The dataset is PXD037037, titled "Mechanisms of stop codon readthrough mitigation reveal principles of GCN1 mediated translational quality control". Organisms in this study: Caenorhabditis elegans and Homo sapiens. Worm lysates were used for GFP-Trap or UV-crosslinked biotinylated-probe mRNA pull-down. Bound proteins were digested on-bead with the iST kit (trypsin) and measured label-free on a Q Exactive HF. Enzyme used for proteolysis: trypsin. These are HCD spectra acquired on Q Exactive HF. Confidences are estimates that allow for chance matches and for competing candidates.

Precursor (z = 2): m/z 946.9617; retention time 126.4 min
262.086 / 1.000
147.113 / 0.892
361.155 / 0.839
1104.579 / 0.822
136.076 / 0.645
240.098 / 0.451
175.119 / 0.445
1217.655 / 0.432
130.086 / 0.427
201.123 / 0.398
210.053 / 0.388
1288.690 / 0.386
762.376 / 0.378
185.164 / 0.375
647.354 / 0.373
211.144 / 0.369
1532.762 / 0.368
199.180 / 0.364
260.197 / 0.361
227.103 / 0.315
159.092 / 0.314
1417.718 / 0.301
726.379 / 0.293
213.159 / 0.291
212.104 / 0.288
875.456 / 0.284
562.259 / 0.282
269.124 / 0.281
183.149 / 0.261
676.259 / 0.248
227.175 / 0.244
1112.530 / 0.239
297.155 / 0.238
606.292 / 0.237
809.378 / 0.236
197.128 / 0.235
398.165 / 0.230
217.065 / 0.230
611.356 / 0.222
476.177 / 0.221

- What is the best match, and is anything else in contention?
  M[+15.9949]NVDEAITQLDMQQLK [confident, 99%]

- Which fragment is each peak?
  * 147.113 = y1+
* 260.197 = y2+
* 647.354 = y5+
* 762.376 = y6+
* 875.456 = y7+
* 1104.579 = y9+
* 1217.655 = y10+
* 1288.690 = y11+
* 1417.718 = y12+
* 1532.762 = y13+
* 262.086 = b2+
* 361.155 = b3+
* 476.177 = b4+
* 676.259 = b6+
* 130.086 = y1-NH3+
* 297.155 = b3-CH4SO+

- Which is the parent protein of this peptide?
  Large ribosomal subunit protein uL22m (mrpl-22, Q9XX18, Caenorhabditis elegans), residues 142 to 157.

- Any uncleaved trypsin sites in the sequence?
  It has none.

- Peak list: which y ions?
  y1, y2, y5, y6, y7, y9, y10, y11, y12 and y13.

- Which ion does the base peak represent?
  Peak at m/z 262.086, assigned b2+: the first 2 residues (MN), charge 1+.